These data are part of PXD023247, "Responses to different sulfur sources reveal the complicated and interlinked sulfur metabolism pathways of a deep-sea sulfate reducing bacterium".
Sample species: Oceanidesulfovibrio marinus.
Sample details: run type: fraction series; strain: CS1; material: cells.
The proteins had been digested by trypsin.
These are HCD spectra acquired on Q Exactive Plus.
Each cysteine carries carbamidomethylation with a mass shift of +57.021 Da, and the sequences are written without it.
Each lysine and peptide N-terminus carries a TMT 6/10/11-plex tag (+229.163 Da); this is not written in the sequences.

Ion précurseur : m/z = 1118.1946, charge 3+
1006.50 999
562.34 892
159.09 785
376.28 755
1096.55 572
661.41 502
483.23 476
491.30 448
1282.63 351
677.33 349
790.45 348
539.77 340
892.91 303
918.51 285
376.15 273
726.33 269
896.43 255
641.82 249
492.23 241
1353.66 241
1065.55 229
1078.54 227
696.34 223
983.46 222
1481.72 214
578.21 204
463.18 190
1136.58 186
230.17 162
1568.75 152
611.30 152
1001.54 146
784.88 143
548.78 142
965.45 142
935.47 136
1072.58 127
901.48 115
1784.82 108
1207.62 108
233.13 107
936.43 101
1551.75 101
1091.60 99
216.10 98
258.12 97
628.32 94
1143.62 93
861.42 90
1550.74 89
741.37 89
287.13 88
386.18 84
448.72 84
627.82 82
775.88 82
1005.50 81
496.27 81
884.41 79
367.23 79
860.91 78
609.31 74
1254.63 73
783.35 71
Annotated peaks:
m/z 376.28: y1
m/z 491.30: y2
m/z 562.34: y3
m/z 661.41: y4
m/z 790.45: y5
m/z 918.51: y6
m/z 1065.55: y7
m/z 1136.58: y8
m/z 1207.62: y9
m/z 1784.82: y14
m/z 892.91: y14 2+
m/z 936.43: y15 2+
m/z 367.23: b1
m/z 496.27: b2
m/z 611.30: b3
m/z 726.33: b4
m/z 783.35: b5
m/z 896.43: b6
m/z 448.72: b6 2+
m/z 983.46: b7
m/z 492.23: b7 2+
m/z 1096.55: b8
m/z 548.78: b8 2+
m/z 1282.63: b9
m/z 641.82: b9 2+
m/z 1353.66: b10
m/z 677.33: b10 2+
m/z 1481.72: b11
m/z 741.37: b11 2+
m/z 1568.75: b12
m/z 784.88: b12 2+
m/z 901.48: y6-NH3
m/z 1001.54: y7-CH4SO
m/z 1072.58: y8-CH4SO
m/z 1143.62: y9-CH4SO
m/z 696.34: y11-H2O 2+
m/z 860.91: y14-CH4SO 2+
m/z 965.45: b7-H2O
m/z 483.23: b7-H2O 2+
m/z 1078.54: b8-H2O
m/z 539.77: b8-H2O 2+
m/z 1550.74: b12-H2O
m/z 775.88: b12-H2O 2+
m/z 1254.63: a9
m/z 216.10: internal QS
m/z 258.12: internal WA
m/z 287.13: internal AQS
m/z 376.15: internal PYD
m/z 386.18: internal WAQ
m/z 463.18: internal SPYD
m/z 578.21: internal PYDSD
m/z 159.09: imm(W)
m/z 230.17: tag ion
m/z 861.42: y14-CH4SO 2+ 13C
m/z 1551.75: b12-H2O 13C
Putative peptide: HEDDGLSLWAQSPYDSDAAM(+15.99)QEVADK
P(correct): 99%
Mods: oxidation on M20; Cleavages seen: 21 of 25; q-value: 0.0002; Source protein: HIT family protein (DQK91_03775, A0A6P1ZLZ5); Protein's organism: Oceanidesulfovibrio marinus